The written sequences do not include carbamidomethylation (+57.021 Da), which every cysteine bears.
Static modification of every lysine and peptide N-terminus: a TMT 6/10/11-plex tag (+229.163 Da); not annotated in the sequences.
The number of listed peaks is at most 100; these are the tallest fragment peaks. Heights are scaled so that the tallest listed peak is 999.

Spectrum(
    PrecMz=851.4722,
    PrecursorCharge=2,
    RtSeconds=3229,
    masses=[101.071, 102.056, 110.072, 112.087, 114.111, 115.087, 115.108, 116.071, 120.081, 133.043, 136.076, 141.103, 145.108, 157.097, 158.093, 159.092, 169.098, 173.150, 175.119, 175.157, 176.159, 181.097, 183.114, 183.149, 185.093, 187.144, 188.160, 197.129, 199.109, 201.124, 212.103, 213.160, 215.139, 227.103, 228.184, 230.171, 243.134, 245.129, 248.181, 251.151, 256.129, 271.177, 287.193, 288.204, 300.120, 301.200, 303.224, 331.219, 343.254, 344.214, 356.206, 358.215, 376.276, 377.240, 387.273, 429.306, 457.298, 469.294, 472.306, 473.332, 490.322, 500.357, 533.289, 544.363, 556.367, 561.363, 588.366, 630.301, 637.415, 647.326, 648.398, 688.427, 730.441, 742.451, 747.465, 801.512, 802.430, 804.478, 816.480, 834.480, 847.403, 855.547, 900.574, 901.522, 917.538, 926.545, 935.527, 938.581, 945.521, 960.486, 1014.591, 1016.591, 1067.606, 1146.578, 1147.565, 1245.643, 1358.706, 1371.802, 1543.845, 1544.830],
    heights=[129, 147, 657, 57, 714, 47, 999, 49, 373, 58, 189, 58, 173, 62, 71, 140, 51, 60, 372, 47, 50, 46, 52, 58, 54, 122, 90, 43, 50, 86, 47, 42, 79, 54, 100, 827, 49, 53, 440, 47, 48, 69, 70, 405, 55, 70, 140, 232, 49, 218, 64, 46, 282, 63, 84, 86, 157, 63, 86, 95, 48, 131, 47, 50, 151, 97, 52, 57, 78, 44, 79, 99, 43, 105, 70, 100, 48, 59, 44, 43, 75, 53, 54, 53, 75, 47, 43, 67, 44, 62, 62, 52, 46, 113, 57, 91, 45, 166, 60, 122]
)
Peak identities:
| m/z | ion |
|---|---|
| 175.119 | y1 |
| 647.326 | y5 |
| 847.403 | y7 |
| 960.486 | y8 |
| 1146.578 | y9 |
| 1245.643 | y10 |
| 1358.706 | y11 |
| 344.214 | b1 |
| 457.298 | b2 |
| 556.367 | b3 |
| 742.451 | b4 |
| 158.093 | y1-17 |
| 356.206 | y3-18 |
| 630.301 | y5-17 |
| 429.306 | a2 |
| 101.071 | imm. Q |
| 102.056 | imm. E |
| 112.087 | imm. R-17 |
| 133.043 | imm. C(cam) |
| 159.092 | imm. W |
| 230.171 | whole tag |
Top hit: NIVWIAECIAQR
How sure: 90%
Molecular formula: C73[13C]4H125N20[15N]O20S
Backbone bonds with an ion: 7 of 11
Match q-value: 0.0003
Protein: V-type proton ATPase subunit d 1 (ATP6V0D1, P61421)
Residues: 328-339
Organism: Homo sapiens
Measured neutral mass: 1700.930 Da
Order not fixed by the main ion series: A6-E7, C8-Q11

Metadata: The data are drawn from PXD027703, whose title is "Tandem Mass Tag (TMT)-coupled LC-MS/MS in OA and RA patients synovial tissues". Organism: Homo sapiens. Recorded for this sample: run type: fraction series; material: synovial tissue; mixed groups: rheumatoid arthritis pools and osteoarthritis pools; extract: high pH reversed-phase peptide fraction. Proteolytic enzyme: trypsin. Data were collected with HCD fragmentation on Q Exactive.